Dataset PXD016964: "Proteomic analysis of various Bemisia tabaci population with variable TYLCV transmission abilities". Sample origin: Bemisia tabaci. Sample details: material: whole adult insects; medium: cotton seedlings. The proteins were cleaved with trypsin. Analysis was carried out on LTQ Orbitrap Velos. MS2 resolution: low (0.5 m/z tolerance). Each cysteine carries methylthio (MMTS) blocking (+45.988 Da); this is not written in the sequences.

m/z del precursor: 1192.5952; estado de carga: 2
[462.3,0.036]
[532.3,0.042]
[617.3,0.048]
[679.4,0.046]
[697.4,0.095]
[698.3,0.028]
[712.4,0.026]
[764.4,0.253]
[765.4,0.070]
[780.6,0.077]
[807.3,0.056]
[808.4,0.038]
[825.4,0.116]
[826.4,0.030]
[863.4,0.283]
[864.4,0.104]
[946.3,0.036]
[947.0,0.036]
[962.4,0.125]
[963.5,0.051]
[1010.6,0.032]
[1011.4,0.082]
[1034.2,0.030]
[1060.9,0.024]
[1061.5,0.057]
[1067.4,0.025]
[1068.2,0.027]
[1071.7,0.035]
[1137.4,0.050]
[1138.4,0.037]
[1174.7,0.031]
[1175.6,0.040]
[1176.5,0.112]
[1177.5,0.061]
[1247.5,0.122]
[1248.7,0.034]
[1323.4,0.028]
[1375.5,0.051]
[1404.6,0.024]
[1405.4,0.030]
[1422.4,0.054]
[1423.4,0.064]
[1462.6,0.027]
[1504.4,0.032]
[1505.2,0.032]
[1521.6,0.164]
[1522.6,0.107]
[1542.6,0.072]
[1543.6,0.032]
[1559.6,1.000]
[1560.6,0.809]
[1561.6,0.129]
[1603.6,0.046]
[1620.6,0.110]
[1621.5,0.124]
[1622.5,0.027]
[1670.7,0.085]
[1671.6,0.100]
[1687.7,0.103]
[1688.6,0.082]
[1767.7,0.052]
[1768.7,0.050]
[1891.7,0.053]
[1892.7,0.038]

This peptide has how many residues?
21 residues.

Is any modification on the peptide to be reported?
No, nothing to report.

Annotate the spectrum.
617.3 [y5+], 764.4 [y6+], 863.4 [y7+], 962.4 [y8+], 1061.5 [y9+], 1176.5 [y10+], 1247.5 [y11+], 1375.5 [y12+], 1462.6 [y13+], 1559.6 [y14+], 1687.7 [y15+], 1891.7 [y17+], 946.3 [y17++], 1011.4 [y18++], 1067.4 [y19++], 697.4 [b6+], 825.4 [b7+], 1137.4 [b10+], 1323.4 [b12+], 1422.4 [b13+], 1521.6 [b14+], 1620.6 [b15+], 1767.7 [b16+], 1542.6 [y14-NH3+], 1670.7 [y15-NH3+], 807.3 [b7-H2O+], 1404.6 [b13-H2O+], 1405.4 [b13-NH3+], 1603.6 [b15-NH3+], 698.3 [b6+ isotope], 765.4 [y6+ isotope], 808.4 [b7-H2O+ isotope], 826.4 [b7+ isotope], 864.4 [y7+ isotope], 963.5 [y8+ isotope], 1138.4 [b10+ isotope], 1177.5 [y10+ isotope], 1522.6 [b14+ isotope], 1543.6 [y14-NH3+ isotope], 1560.6 [y14+ isotope], 1621.5 [b15+ isotope], 1671.6 [y15-NH3+ isotope], 1688.6 [y15+ isotope], 1768.7 [b16+ isotope], 1892.7 [y17+ isotope]

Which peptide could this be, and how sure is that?
SYIEGFQPSQADVVVFNELNK
Chance of being right: 99%

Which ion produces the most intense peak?
That peak, m/z 1559.6, is y14+: the last 14 residues (PSQADVVVFNELNK), charge 1+.

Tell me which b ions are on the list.
b6, b7, b10, b12, b13, b14, b15 and b16.